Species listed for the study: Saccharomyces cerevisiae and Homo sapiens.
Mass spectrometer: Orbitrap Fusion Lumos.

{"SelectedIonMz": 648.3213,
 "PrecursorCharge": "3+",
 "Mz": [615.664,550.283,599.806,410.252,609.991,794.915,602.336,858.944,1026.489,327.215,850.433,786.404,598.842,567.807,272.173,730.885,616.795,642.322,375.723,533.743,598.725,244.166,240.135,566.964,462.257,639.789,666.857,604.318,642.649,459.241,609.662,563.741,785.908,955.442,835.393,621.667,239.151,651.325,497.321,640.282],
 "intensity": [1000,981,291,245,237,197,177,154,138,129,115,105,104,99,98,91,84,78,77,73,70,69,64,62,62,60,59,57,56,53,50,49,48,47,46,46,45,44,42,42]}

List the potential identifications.
KQQQEPTGEPS[Phospho]PKRPR (99%)

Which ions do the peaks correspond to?
239.151: b2-H2O, 240.135: b2-NH3, 272.173: y2, 327.215: y5²⁺, 410.252: y7-H3PO4²⁺, 459.241: y7²⁺, 602.336: y11-H3PO4²⁺, 615.664: precursor-H3PO4³⁺, 642.322: b5, 642.649: precursor-NH3³⁺, 651.325: y11²⁺, 666.857: y12-H3PO4²⁺, 730.885: y13-H3PO4²⁺, 794.915: y14-H3PO4²⁺, 835.393: y14-NH3²⁺, 858.944: y15-H3PO4²⁺, 1026.489: b9

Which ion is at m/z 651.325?
The peak at m/z 651.325 comes from y11²⁺, that is, the last 11 residues (PTGEPSPKRPR), charge 2+.

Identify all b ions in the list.
b5 and b9.